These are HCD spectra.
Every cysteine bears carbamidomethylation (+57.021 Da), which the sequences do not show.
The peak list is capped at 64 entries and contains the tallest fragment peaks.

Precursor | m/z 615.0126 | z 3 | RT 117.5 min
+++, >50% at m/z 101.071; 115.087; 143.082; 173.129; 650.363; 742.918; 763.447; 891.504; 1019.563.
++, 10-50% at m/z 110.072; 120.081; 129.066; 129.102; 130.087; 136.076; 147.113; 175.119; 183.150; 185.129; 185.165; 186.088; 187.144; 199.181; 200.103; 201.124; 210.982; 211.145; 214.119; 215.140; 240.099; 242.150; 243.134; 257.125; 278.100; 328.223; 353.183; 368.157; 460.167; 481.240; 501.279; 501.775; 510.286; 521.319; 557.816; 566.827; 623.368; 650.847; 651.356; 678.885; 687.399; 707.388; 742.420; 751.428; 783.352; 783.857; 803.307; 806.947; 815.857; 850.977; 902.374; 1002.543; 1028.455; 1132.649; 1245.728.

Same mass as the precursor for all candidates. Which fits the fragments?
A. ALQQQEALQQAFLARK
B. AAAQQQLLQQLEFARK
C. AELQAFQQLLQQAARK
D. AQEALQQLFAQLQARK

Candidate B, AAAQQQLLQQLEFARK.

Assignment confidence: almost certain
Assignments: 143.08 [b2]; 115.09 [a2]; 1019.56 [y8]; 650.36 [y5]; 891.50 [y7]; 742.92 [y12-NH3²⁺]; 763.45 [y6]; 101.07 [imm Q]; 1132.65 [y9]; 129.10 [y1-H2O]; 120.08 [imm F]; 200.10 [internal AQ]; 806.95 [y13-NH3²⁺]; 521.32 [y4]; 257.13 [internal QQ]; 742.42 [y12-H2O²⁺]; 147.11 [y1]; 850.98 [y14²⁺]; 1245.73 [y10]; 1002.54 [y8-NH3]; 501.78 [y8-NH3²⁺]; 751.43 [y12²⁺]; 678.89 [y11-NH3²⁺]; 214.12 [b3]; 566.83 [y9²⁺]; 215.14 [internal LE-CO]; 242.15 [internal QL]; 243.13 [internal LE]; 623.37 [y10²⁺]; 130.09 [y1-NH3]; 687.40 [y11²⁺]; 501.28 [y8-H2O²⁺]; 510.29 [y8²⁺]